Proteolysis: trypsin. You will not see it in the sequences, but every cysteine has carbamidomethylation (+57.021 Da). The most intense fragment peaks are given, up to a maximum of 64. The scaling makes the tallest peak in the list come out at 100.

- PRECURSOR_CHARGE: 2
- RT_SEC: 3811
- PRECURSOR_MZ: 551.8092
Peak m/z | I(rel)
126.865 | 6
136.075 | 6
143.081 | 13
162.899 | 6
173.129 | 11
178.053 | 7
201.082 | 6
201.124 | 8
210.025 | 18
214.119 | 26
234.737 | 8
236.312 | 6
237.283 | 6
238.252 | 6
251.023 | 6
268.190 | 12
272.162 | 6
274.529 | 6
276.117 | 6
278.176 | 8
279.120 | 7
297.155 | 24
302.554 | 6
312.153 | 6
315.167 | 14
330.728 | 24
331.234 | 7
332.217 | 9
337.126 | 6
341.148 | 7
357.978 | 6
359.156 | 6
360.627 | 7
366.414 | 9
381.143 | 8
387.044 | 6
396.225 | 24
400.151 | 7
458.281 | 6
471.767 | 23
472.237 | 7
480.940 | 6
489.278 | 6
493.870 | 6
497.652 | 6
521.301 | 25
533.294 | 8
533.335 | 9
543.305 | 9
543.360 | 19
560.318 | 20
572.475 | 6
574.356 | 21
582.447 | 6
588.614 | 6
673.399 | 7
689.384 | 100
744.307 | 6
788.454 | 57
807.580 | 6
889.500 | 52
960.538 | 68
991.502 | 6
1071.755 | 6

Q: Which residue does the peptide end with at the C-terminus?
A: Lysine, i.e. K.

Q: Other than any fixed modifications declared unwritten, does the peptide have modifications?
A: Yes. Modification(s): carbamylation on the N-terminus.

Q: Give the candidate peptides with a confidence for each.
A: [+43.0058]-VATVDATAIAK
How sure: 0.85

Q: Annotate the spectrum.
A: 143.081 b1 | 201.124 y2-NH3 | 214.119 b2 | 272.162 int(ATV) | 297.155 b3-H2O | 315.167 b3 | 331.234 y3 | 359.156 int(DATA) | 396.225 b4-H2O | 471.767 y10-H2O^2+ | 574.356 y6 | 689.384 y7 | 788.454 y8 | 889.500 y9 | 960.538 y10

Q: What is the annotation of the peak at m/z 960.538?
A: mz=960.538; ion=y10; description=the last 10 residues (ATVDATAIAK), charge 1+

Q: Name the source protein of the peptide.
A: Pyruvic-ferredoxin oxidoreductase, gammasubunit (porG, A0A916NUS5), residues 118 to 128.

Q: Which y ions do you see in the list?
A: y3, y6, y7, y8, y9 and y10.